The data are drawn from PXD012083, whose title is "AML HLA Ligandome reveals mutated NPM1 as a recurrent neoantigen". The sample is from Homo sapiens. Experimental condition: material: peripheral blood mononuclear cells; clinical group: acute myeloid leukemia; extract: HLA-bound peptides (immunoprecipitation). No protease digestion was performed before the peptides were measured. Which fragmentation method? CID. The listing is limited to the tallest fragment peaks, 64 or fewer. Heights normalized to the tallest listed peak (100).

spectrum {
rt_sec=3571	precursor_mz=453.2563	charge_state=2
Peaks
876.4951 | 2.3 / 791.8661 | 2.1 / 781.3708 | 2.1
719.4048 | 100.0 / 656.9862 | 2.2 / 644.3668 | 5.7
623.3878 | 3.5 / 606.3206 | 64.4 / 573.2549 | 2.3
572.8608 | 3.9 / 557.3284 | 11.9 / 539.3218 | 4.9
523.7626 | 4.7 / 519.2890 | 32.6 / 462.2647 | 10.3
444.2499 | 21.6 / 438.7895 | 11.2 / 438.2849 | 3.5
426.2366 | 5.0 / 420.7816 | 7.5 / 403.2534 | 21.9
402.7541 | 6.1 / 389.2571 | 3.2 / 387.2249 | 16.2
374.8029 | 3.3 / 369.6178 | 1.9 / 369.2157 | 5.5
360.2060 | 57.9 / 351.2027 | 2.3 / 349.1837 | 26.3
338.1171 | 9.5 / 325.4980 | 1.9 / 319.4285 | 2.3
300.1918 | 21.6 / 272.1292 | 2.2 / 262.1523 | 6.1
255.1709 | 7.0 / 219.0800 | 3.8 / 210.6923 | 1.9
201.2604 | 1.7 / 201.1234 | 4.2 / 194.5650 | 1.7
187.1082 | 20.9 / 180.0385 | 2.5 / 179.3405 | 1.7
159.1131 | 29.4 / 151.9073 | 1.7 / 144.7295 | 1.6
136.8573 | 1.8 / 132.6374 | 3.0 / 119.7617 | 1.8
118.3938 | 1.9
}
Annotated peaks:
| m/z | ion |
|---|---|
| 719.4048 | y7+ |
| 606.3206 | y6+ |
| 360.2060 | y7++ |
| 519.2890 | y5+ |
| 159.1131 | a2+ |
| 349.1837 | y3+ |
| 300.1918 | b3+ |
| 444.2499 | b5+ |
| 187.1082 | b2+ |
| 387.2249 | b4+ |
| 557.3284 | b6+ |
| 462.2647 | y4+ |
| 262.1523 | y2+ |
| 644.3668 | b7+ |
| 369.2157 | b4-H2O+ |
| 426.2366 | b5-H2O+ |
| 539.3218 | b6-H2O+ |
| 201.1234 | IS internal |
| 351.2027 | y7-H2O++ |
Suggested sequence: SVISGISSR - 0.99
Mods: none
Share of listed intensity explained: 77%
Bonds covered: 6 of 8
Protein match: Cohesin subunit SA-2 (STAG2, Q8N3U4)
Residues: 1058-1066
Neutral mass: 904.498 Da
Stretches of unproven order: S1-V2, S8-R9